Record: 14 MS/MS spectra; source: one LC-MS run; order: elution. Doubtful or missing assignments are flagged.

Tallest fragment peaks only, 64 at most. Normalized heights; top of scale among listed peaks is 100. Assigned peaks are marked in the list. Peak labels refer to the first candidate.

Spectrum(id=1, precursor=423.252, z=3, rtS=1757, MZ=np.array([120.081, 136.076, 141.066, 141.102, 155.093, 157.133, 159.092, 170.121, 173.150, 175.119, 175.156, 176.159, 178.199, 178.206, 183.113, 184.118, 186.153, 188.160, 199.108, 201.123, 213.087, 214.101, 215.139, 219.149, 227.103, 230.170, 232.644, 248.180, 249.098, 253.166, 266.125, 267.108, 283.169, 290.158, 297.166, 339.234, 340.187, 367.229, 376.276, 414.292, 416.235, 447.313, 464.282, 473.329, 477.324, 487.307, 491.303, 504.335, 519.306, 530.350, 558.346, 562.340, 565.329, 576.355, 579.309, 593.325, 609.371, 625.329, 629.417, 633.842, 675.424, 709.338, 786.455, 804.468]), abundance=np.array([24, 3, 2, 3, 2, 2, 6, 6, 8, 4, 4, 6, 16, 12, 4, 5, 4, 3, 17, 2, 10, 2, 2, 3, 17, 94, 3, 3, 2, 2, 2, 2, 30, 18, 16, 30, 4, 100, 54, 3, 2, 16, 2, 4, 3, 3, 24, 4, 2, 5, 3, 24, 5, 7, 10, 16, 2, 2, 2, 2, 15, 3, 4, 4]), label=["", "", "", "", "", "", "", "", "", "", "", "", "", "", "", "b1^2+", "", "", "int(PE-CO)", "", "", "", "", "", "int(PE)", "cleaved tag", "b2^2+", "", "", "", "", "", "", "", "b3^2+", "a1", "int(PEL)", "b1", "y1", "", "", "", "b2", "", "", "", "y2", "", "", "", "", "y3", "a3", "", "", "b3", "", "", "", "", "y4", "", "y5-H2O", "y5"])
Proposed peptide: (+229.16)-HPELADK(+229.16)
P(correct): 70%
Alternatives: (+229.16)-HPDIEAK(+229.16), probability 10%; (+229.16)-HPEVQ(+0.98)AK(+229.16), probability 5%

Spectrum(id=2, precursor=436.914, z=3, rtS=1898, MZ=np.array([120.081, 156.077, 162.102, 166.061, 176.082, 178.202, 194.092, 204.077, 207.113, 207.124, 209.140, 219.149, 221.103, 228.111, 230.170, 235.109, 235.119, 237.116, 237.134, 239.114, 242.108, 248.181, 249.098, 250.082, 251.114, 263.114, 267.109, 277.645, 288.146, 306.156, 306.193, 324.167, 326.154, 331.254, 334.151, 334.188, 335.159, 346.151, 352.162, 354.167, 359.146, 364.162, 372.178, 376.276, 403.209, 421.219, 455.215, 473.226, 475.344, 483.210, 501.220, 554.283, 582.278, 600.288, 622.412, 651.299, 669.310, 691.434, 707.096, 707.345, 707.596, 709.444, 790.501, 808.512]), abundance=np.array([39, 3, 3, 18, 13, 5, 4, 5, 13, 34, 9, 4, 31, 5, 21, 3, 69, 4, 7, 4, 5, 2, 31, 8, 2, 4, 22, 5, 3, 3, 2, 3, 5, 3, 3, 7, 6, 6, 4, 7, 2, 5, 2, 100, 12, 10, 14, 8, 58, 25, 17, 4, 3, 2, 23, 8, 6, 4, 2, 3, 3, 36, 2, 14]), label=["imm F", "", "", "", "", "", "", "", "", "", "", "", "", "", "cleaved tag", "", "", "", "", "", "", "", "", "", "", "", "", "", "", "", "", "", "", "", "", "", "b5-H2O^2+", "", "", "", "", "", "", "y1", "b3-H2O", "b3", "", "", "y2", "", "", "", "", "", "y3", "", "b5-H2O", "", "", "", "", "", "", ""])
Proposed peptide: TYREHFVK(+229.16)
P(correct): 95%
Calculated monoisotopic mass: 1307.7189 Da
Protein: Large ribosomal subunit protein mL38 (Mrpl38, Q8K2M0)
Protein positions: 73-80

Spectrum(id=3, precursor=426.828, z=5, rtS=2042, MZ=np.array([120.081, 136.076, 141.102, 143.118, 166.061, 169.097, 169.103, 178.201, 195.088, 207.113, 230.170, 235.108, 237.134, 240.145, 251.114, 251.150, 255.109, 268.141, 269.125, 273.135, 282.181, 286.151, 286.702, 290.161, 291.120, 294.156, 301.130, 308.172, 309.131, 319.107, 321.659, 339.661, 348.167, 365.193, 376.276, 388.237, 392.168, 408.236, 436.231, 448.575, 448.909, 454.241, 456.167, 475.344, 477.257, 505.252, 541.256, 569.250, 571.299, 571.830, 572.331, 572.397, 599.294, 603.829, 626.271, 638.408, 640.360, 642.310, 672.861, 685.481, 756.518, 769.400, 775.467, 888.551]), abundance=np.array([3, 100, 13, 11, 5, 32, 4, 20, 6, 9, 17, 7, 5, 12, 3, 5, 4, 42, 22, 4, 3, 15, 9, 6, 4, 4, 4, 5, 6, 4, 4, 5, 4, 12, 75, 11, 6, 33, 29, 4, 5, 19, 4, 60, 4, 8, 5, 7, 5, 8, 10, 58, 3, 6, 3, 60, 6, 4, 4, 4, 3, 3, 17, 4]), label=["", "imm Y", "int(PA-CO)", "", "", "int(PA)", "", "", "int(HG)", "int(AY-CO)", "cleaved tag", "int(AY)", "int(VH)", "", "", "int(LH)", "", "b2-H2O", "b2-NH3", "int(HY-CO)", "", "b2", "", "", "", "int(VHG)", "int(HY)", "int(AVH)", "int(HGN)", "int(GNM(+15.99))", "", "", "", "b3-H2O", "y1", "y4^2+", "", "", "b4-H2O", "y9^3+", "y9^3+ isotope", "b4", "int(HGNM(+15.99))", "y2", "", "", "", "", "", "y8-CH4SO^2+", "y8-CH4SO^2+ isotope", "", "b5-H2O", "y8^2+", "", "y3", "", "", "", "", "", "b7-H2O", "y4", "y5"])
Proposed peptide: ERPAYAVHGNM(+15.99)LHYVK(+229.16)
P(correct): 99%
Calculated monoisotopic mass: 2129.1043 Da
Protein: Coatomer subunit alpha (Copa, Q8CIE6)
Protein positions: 322-337

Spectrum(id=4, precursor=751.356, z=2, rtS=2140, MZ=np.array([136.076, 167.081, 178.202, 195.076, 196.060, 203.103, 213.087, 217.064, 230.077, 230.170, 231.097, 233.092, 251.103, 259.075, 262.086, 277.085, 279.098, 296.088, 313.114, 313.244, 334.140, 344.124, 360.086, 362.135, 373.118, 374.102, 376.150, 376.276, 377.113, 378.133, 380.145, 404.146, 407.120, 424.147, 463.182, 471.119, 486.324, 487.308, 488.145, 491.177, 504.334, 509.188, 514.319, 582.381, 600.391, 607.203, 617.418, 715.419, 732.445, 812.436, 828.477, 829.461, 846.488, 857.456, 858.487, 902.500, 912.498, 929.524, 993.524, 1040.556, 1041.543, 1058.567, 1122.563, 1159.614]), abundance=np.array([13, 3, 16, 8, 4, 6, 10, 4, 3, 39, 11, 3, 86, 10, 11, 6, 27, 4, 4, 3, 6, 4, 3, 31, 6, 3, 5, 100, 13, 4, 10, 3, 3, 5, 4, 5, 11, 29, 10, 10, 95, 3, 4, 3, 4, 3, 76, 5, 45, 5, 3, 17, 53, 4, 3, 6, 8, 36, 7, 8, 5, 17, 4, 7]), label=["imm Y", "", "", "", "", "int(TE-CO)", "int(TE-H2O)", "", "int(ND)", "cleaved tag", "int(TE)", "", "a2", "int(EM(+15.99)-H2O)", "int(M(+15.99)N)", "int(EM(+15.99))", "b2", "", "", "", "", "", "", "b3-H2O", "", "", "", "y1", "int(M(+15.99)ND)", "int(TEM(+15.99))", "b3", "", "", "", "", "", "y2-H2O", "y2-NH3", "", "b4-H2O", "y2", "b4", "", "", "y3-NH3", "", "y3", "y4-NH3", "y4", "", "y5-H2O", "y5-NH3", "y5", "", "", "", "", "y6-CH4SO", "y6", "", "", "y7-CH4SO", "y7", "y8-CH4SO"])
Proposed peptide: DYTEM(+15.99)NDLQK(+229.16)
P(correct): 99%
Calculated monoisotopic mass: 1500.6969 Da
Protein: Glutathione peroxidase 1 (Gpx1, P11352)
Protein positions: 53-62

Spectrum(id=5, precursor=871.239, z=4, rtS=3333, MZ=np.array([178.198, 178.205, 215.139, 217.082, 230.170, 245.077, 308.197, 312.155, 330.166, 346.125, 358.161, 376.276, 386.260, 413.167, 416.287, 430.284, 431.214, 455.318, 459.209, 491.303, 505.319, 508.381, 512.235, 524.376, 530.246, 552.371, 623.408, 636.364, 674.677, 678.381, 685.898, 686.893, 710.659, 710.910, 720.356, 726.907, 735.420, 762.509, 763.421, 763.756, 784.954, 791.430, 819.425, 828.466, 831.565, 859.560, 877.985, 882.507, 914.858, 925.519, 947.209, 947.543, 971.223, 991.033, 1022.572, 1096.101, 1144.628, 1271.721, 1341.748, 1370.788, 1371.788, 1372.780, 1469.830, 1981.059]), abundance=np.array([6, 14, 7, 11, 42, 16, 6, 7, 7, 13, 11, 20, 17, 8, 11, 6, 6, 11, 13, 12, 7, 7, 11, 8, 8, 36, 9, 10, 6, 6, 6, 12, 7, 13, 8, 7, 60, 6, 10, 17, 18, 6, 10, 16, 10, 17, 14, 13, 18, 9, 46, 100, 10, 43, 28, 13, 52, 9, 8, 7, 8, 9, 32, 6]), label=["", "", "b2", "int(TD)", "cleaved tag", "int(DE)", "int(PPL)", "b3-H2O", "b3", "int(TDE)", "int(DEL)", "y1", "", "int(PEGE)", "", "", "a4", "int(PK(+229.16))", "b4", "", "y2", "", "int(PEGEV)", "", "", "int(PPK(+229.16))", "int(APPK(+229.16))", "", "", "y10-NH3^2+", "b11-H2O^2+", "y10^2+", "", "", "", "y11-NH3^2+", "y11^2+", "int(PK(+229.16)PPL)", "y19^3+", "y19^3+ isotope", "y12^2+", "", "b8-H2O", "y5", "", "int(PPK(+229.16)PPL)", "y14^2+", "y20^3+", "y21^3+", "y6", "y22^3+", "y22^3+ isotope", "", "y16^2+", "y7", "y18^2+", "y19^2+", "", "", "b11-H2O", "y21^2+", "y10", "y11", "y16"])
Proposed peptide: LTDELAPPK(+229.16)PPLPEGEVPPPRPPPPEEK(+229.16)
P(correct): 95%
Calculated monoisotopic mass: 3480.9274 Da
Protein: Vinculin (Vcl, Q64727)
Protein positions: 854-881

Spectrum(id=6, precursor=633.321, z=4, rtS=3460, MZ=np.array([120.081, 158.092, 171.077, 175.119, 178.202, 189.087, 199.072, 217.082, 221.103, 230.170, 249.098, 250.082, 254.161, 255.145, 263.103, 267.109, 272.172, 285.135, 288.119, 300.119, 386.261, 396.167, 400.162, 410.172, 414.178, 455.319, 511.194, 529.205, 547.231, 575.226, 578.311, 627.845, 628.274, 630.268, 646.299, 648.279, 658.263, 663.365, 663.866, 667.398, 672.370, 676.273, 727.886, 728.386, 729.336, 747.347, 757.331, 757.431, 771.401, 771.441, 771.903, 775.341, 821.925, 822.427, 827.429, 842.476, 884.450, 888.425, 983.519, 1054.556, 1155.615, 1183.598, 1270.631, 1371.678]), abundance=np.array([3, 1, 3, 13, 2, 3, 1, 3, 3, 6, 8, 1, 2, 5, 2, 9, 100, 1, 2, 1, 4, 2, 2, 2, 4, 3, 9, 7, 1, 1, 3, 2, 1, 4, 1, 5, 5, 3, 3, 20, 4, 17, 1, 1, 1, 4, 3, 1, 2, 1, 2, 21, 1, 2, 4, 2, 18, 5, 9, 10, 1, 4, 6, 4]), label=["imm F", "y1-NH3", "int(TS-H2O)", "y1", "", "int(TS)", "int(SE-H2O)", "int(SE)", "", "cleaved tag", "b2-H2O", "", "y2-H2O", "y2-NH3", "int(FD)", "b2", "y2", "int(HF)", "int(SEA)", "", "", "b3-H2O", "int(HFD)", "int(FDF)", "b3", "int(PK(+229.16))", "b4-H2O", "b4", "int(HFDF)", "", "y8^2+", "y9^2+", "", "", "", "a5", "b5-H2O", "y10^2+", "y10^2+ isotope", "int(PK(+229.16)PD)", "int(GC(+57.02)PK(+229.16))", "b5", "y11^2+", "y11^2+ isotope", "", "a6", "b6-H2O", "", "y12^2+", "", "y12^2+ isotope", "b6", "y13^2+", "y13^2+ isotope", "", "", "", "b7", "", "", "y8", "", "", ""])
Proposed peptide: EHFDFVLTSEAVGC(+57.02)PK(+229.16)PDPR
P(correct): 99%
Calculated monoisotopic mass: 2529.2525 Da
Protein: Haloacid dehalogenase-like hydrolase domain-containing protein 3 (Hdhd3, Q9CYW4)
Protein positions: 152-171

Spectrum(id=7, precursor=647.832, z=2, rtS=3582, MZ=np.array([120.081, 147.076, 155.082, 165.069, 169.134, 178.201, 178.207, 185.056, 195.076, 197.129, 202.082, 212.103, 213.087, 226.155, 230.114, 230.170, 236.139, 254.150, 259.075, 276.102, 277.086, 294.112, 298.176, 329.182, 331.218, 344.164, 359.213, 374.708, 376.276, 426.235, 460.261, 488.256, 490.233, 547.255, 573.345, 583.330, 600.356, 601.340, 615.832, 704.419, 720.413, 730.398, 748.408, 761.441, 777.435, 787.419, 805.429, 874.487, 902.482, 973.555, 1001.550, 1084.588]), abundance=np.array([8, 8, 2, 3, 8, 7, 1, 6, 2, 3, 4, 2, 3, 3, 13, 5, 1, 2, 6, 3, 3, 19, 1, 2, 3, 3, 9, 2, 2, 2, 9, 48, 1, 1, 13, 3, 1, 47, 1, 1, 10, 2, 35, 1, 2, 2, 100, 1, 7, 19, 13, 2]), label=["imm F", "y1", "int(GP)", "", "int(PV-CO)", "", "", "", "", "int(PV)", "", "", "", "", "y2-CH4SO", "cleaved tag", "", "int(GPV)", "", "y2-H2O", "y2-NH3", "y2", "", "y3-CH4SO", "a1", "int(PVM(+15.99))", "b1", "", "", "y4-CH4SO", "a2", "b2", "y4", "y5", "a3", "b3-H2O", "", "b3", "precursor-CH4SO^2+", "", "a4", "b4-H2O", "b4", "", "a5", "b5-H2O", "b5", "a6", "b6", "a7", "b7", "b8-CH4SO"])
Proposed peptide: (+229.16)-EEIFGPVM(+15.99)Q
P(correct): 99%
Calculated monoisotopic mass: 1293.6478 Da
Protein: Aldehyde dehydrogenase, mitochondrial (Aldh2, P47738)
Protein positions: 417-425
Termini: one end was not made by the enzyme

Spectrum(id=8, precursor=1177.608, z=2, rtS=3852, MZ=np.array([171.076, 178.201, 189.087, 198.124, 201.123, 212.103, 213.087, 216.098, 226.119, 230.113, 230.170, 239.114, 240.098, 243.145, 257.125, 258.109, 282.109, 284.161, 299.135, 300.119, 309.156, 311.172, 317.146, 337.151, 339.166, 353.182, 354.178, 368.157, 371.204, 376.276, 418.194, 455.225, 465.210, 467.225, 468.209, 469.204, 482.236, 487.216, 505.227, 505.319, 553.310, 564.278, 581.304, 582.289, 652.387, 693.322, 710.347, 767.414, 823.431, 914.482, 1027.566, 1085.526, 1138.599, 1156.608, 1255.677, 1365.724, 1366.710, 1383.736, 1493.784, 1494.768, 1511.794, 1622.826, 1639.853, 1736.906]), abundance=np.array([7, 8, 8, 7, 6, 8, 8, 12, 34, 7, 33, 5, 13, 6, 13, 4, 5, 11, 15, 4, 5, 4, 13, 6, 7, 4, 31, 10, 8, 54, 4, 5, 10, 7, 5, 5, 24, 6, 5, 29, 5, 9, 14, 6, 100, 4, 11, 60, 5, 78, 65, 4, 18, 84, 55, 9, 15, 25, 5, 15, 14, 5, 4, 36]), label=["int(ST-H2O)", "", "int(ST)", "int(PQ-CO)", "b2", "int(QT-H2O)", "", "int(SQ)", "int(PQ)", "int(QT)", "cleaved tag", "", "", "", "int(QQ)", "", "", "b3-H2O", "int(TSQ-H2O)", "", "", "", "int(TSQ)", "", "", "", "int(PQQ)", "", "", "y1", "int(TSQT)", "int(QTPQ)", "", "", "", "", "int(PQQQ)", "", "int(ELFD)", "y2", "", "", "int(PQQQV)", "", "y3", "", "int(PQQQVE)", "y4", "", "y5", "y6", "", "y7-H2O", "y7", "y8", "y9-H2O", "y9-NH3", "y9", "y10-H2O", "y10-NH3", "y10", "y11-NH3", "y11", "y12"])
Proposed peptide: LSTSQTPQQQVELFDFEK(+229.16)
P(correct): 99%
Calculated monoisotopic mass: 2353.2004 Da
Protein: Carnitine O-palmitoyltransferase 1, liver isoform (Cpt1a, P97742)
Protein positions: 684-701

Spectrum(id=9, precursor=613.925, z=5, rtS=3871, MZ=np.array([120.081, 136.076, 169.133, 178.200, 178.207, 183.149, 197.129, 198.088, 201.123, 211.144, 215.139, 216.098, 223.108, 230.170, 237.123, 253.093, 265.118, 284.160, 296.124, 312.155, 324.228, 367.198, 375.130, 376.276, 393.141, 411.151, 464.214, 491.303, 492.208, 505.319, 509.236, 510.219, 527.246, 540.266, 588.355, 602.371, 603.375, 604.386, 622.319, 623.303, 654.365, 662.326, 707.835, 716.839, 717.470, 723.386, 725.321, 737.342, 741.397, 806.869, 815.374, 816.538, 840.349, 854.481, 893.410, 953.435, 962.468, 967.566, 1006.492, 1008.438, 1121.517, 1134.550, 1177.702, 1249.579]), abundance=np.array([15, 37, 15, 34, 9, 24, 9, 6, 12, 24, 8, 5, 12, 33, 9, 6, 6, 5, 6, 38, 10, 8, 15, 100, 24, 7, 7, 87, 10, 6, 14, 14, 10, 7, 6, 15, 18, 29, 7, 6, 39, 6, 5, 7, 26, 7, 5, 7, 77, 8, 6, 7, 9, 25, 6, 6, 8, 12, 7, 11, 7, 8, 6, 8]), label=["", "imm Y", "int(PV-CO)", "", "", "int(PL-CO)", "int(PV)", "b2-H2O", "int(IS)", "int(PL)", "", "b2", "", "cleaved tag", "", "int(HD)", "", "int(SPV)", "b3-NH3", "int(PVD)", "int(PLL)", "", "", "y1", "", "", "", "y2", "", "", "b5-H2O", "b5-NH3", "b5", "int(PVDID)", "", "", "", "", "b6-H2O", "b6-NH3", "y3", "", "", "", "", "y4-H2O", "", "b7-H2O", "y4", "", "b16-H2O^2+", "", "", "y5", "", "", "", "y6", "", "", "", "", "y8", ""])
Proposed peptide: QSPVDIDTATAQHDPALQPLLISYDK(+229.16)
P(correct): 90%
Calculated monoisotopic mass: 3064.5920 Da

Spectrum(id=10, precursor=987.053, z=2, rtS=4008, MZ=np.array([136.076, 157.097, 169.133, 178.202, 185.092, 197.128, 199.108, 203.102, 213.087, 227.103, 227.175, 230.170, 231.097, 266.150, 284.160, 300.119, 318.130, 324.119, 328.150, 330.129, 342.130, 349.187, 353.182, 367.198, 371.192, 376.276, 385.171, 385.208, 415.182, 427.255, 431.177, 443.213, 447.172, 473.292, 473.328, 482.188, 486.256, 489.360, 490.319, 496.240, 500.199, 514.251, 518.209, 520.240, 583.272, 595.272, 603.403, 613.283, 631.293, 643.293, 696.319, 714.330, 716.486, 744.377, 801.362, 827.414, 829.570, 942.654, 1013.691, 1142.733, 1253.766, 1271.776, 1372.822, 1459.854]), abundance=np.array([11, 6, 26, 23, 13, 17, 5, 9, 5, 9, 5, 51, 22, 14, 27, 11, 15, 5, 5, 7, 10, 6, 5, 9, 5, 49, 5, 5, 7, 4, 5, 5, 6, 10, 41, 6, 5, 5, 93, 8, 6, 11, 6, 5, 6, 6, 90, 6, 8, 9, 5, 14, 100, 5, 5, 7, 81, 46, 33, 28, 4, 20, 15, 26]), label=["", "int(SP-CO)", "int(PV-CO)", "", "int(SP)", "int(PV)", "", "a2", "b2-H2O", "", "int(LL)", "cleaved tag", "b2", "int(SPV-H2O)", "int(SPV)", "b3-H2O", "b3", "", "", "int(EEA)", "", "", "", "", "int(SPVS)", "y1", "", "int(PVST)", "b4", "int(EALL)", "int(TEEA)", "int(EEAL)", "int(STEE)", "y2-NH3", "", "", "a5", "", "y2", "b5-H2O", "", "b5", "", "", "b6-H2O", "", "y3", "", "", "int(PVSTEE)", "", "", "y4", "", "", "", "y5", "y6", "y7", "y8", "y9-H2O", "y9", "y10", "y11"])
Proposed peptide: TESPVSTEEALLLINK(+229.16)
P(correct): 99%
Calculated monoisotopic mass: 1972.0931 Da
Protein: Vascular non-inflammatory molecule 3 (Vnn3, Q9QZ25)
Protein positions: 41-56

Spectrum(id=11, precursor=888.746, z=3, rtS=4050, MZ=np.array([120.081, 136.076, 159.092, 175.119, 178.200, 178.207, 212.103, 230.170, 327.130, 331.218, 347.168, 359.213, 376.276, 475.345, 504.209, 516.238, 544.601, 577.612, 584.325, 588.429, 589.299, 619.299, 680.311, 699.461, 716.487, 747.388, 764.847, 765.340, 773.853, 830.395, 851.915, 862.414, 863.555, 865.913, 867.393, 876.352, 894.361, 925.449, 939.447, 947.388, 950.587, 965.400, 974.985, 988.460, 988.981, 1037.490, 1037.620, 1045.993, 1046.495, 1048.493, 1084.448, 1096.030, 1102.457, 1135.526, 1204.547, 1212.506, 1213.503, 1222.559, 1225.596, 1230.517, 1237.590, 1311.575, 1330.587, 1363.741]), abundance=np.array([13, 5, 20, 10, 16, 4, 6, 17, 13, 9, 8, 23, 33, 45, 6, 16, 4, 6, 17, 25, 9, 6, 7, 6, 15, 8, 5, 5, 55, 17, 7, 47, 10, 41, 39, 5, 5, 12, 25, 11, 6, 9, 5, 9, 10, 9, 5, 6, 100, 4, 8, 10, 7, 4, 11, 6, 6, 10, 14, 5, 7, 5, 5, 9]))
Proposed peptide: unidentified

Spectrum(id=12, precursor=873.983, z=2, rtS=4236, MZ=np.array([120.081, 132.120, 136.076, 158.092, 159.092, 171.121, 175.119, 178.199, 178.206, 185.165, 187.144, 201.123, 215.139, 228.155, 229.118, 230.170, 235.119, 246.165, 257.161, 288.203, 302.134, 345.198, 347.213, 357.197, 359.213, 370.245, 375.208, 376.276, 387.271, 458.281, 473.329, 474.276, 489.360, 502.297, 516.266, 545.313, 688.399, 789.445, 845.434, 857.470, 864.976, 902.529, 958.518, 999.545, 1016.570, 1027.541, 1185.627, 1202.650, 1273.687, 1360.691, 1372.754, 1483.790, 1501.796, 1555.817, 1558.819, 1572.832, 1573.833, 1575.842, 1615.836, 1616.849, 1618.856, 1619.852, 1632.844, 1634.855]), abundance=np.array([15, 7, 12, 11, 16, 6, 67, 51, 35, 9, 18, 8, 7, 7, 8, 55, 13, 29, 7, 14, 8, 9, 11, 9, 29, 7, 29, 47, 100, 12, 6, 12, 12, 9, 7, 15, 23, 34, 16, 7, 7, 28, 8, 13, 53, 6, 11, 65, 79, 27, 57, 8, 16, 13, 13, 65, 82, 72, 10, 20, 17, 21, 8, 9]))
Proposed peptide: unassigned

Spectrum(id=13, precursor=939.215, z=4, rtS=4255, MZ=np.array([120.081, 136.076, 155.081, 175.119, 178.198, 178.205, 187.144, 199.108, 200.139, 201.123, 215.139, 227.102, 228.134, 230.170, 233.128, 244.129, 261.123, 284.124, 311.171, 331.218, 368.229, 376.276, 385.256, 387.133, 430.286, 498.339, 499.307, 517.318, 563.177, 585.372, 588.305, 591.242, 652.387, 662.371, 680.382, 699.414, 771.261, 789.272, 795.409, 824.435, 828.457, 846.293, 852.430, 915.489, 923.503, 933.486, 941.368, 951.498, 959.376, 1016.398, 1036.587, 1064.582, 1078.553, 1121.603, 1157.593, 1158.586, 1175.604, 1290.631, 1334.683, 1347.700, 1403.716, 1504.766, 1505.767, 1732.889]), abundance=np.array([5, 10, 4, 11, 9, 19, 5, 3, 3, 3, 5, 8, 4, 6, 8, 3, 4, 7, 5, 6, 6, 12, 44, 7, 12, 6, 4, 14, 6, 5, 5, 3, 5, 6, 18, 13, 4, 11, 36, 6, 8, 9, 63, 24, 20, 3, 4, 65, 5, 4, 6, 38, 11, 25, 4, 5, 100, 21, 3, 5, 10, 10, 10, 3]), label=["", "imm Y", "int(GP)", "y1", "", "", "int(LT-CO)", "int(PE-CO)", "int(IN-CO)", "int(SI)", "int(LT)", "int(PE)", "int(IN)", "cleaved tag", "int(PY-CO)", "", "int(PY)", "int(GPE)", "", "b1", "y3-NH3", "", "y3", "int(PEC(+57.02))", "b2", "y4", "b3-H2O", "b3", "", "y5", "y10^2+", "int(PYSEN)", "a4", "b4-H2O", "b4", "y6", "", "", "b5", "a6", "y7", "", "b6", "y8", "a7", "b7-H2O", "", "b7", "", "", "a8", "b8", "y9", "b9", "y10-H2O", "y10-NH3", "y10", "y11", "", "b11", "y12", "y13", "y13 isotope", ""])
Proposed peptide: (+229.16)-TVSYN(+0.98)GVLGPEC(+57.02)GTEDINLTLDPYSENSIPLR
P(correct): 99%
Calculated monoisotopic mass: 3752.8294 Da
Protein: Protein-glutamine gamma-glutamyltransferase 2 (Tgm2, P21981)
Protein positions: 513-544

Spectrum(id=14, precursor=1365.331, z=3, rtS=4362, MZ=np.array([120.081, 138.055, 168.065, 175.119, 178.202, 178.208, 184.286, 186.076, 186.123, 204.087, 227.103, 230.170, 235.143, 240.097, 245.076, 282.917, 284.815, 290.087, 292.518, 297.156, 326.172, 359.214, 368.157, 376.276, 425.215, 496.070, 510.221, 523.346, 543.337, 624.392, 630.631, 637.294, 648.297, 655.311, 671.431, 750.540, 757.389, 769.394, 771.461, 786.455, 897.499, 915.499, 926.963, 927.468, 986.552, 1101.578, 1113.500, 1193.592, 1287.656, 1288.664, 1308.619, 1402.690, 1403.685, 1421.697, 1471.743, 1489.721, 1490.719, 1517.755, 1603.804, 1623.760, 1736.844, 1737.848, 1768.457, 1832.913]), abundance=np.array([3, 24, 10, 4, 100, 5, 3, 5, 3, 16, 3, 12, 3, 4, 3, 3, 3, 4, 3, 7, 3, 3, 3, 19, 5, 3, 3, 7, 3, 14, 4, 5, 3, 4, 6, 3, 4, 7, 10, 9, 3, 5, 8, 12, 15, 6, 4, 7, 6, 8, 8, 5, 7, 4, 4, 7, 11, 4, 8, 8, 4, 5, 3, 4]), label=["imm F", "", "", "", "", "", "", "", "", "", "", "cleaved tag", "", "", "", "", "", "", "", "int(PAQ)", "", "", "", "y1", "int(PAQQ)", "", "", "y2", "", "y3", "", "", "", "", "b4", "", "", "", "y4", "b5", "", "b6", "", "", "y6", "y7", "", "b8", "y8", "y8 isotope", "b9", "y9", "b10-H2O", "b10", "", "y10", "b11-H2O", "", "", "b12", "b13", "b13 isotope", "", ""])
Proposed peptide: EALK(+229.16)DEYDDLSDLTPAQQETLSDWDSQFTFK(+229.16)
P(correct): 99%
Calculated monoisotopic mass: 4092.9734 Da
Protein: Membrane-associated progesterone receptor component 1 (Pgrmc1, O55022)
Protein positions: 133-163

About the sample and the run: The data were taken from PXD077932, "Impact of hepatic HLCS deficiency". Sample from Mus musculus. The sample: run type: fraction series; material: liver; genotype: Hlcs floxed; time: 24 h fasted; tmt mix: eGFP-injected control and iCre-injected Hlcs liver knockout; fraction: 16. The enzyme used for digestion was trypsin. The fragmentation method was HCD, and the measurements were made on Orbitrap Fusion Lumos.